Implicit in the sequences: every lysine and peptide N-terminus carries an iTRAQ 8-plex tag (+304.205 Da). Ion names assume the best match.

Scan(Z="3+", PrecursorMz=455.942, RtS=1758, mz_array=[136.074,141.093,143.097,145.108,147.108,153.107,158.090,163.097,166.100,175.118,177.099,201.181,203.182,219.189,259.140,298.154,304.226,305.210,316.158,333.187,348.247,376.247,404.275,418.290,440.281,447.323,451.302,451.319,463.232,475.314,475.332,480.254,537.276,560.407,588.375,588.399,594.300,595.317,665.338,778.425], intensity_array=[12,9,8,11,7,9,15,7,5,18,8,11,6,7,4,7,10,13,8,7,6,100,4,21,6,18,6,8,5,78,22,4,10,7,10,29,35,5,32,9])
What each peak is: y1 +R = 175.12, y3 +GT = 333.19, y4 +F = 480.25, y5 +G = 537.28, y6 +G = 594.30, y7 +A = 665.34, y8 +L = 778.43, b1 +A = 376.25, b2 +V = 475.31, b3 +I = 588.40, y1-NH3 = 158.09, y2-NH3 = 259.14, y3-NH3 = 316.16, y4-NH3 = 463.23, a2 = 447.32, a3 = 560.41, intact tag = 305.21
Call: AVILAGGFGTR
Confidence: 99%
Theoretical neutral mass: 1364.8083 Da
Share of listed intensity explained: 65%
Protein match: NDP-sugar synthase (TEU_08870, A0A097QVD8)
Protein's organism: Thermococcus eurythermalis

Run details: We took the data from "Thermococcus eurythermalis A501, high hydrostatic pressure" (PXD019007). The sample under study is from Thermococcus eurythermalis. The sample: strain: A501; material: cells; medium: Thermococcales rich medium; genome: CP008887-CP008888. The proteins were cleaved with trypsin. The mass spectrometer used for acquisition was TripleTOF 5600.